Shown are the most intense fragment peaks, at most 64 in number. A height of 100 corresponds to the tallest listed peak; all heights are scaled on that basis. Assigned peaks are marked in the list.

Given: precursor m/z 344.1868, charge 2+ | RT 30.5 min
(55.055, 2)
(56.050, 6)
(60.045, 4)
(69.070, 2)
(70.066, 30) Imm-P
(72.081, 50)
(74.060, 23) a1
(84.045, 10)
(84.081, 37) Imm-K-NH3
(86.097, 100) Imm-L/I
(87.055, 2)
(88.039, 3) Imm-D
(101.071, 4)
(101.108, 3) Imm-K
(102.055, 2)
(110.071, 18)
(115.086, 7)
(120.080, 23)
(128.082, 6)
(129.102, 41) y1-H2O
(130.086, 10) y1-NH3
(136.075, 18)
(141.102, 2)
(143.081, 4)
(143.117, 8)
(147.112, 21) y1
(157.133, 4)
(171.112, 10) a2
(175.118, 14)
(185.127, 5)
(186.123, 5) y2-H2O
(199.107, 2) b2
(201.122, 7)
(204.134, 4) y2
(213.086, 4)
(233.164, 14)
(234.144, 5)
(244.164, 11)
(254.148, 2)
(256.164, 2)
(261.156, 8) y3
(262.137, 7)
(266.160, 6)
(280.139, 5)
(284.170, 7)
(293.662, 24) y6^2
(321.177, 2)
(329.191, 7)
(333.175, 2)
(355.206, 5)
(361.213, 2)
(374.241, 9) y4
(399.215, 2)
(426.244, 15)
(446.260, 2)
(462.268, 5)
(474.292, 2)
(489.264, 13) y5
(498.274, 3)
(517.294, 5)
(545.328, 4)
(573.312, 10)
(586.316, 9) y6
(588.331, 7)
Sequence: TPDLGGK, near certain
Modifications: none | Formula: C29H50N8O11 | Error: -1.2 ppm | Share of listed intensity explained: 51% | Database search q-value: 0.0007 | Protein: Homoisocitrate dehydrogenase, mitochondrial (LYS12, P40495) | Organism: Saccharomyces cerevisiae | Order taken from the database: none

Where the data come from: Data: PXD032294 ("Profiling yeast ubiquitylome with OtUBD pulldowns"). The biological material was derived from Saccharomyces cerevisiae. Sample details: material: whole cell lysate, affinity pulldown eluate; medium: YPD; time: mid-exponential phase. enzyme=trypsin. MS/MS acquired on Q Exactive.